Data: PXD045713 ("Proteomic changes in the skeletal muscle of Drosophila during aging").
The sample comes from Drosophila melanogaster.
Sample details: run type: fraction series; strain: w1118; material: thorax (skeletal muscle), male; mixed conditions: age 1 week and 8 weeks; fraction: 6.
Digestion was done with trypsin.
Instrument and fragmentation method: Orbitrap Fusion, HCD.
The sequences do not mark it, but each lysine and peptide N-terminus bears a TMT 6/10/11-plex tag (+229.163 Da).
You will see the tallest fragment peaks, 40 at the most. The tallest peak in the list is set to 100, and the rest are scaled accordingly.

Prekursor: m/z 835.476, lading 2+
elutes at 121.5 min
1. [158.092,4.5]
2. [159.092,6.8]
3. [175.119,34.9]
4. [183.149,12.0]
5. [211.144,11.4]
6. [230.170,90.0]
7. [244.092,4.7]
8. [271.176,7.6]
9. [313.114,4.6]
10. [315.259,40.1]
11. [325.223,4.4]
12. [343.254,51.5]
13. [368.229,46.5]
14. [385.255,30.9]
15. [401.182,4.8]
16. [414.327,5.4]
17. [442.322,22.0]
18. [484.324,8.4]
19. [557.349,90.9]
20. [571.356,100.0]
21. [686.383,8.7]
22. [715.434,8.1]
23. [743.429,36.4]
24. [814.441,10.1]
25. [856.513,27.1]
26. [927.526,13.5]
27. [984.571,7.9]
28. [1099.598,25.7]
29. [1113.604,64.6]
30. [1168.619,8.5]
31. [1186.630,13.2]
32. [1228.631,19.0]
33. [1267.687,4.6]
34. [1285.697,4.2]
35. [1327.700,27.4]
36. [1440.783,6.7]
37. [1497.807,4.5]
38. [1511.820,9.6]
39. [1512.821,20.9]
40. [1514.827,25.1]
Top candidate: IVDWLQDSVPLR (0.99)
Mods: only the fixed ones
Share of listed intensity explained: 92%
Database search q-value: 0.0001
Fragment matches:
1. [158.092,4.5] y1-NH3
2. [159.092,6.8] immonium W
3. [175.119,34.9] y1
4. [183.149,12.0] internal PL-CO
5. [211.144,11.4] internal PL
6. [230.170,90.0] tag ion
7. [244.092,4.7] internal QD
8. [271.176,7.6] y2-NH3
9. [313.114,4.6] n/a
10. [315.259,40.1] a1
11. [325.223,4.4] n/a
12. [343.254,51.5] b1
13. [368.229,46.5] y3-NH3
14. [385.255,30.9] y3
15. [401.182,4.8] internal VDW
16. [414.327,5.4] a2
17. [442.322,22.0] b2
18. [484.324,8.4] y4
19. [557.349,90.9] b3
20. [571.356,100.0] y5
21. [686.383,8.7] y6
22. [715.434,8.1] a4
23. [743.429,36.4] b4
24. [814.441,10.1] y7
25. [856.513,27.1] b5
26. [927.526,13.5] y8
27. [984.571,7.9] b6
28. [1099.598,25.7] b7
29. [1113.604,64.6] y9
30. [1168.619,8.5] b8-H2O
31. [1186.630,13.2] b8
32. [1228.631,19.0] y10
33. [1267.687,4.6] b9-H2O
34. [1285.697,4.2] b9
35. [1327.700,27.4] y11
36. [1440.783,6.7] n/a
37. [1497.807,4.5] n/a
38. [1511.820,9.6] n/a
39. [1512.821,20.9] n/a
40. [1514.827,25.1] n/a